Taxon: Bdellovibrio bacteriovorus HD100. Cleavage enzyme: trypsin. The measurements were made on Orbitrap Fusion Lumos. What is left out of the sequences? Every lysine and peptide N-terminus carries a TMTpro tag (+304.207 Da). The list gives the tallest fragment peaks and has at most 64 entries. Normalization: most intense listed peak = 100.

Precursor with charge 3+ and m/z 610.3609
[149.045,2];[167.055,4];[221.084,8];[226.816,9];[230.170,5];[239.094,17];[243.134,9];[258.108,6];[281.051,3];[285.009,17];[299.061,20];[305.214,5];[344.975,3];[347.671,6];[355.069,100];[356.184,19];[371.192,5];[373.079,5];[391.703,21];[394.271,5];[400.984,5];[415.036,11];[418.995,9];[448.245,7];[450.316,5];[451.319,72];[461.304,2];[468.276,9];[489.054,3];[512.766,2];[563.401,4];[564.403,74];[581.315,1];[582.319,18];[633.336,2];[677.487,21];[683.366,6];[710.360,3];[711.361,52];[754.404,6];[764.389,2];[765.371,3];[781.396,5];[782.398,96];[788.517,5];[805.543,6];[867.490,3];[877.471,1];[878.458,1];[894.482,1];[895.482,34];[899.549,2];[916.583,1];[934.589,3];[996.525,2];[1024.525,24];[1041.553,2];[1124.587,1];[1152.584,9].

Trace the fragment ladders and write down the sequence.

The precursor appears at m/z 610.3609 with charge 3+; its neutral mass is 1828.061 Da.

The y series goes from the C-terminus, and its starting value is water plus a proton (19.018):
y1 451.319: +432.301 = K(+304.21)
y2 564.403: +113.084 = L/I
y3 677.487: +113.084 = L/I
y4 805.543: +128.056 = Q
y5 934.589: +129.046 = E
Subtract the last y ion from the whole peptide (MH+): 894.48 = an unassigned stretch

b ladder from the N-terminus, baseline proton = 1.007:
b1 468.276: +467.269 = Y with the terminal +304.21
b2 582.319: +114.043 = N
b3 711.361: +129.042 = E
b4 782.398: +71.037 = A
b5 895.482: +113.084 = L/I
b6 1024.525: +129.043 = E
b7 1152.584: +128.059 = Q
From the last b ion to the whole peptide (MH+ - H2O): 658.47 = an unassigned stretch

Calculated mass 1828.059 Da; matched peptide YNEALEQLLK. Caveat: nothing in these steps tells L from I.

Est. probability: 99%
Ions assigned: 451.319 (y1); 564.403 (y2); 677.487 (y3); 805.543 (y4); 934.589 (y5); 468.276 (b1); 582.319 (b2); 711.361 (b3); 782.398 (b4); 895.482 (b5); 1024.525 (b6); 1152.584 (b7); 788.517 (y4-NH3); 916.583 (y5-H2O); 764.389 (b4-H2O); 765.371 (b4-NH3); 877.471 (b5-H2O); 878.458 (b5-NH3); 683.366 (a3); 754.404 (a4); 867.490 (a5); 996.525 (a6); 1124.587 (a7); 243.134 (int LE); 258.108 (int EQ); 371.192 (int LEQ); 305.214 (cleaved tag)